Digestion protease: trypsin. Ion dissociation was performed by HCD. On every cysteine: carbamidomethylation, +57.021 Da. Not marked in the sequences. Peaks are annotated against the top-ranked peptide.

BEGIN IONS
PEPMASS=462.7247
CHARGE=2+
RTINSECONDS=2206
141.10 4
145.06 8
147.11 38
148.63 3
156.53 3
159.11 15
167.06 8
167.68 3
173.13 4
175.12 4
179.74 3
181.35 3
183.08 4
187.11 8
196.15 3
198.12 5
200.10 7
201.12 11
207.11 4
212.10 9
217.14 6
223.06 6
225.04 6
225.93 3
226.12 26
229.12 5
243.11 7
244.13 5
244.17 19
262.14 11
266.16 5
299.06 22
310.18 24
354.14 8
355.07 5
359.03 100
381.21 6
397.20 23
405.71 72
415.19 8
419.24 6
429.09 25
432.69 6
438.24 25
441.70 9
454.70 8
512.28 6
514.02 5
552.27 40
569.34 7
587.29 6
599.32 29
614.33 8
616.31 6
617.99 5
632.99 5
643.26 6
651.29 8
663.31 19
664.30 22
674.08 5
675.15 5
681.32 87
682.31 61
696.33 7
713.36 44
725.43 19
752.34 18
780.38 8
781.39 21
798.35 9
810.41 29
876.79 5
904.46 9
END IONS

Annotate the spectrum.
m/z 145.06: b2
m/z 147.11: y1
m/z 226.12: b3-H2O
m/z 243.11: NGA internal
m/z 244.13: b3
m/z 310.18: y2
m/z 381.21: y3
m/z 438.24: y4
m/z 552.27: y5
m/z 663.31: y6-H2O
m/z 664.30: y6-NH3
m/z 681.32: y6
m/z 780.38: y7

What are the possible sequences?
GSVENGAYK
Match probability: 99%
Probable second peptide in the scan: IPNSGPNPK (2+), giving y2 244.17, y5 512.28, y6 599.32, y7 713.36, y8 810.41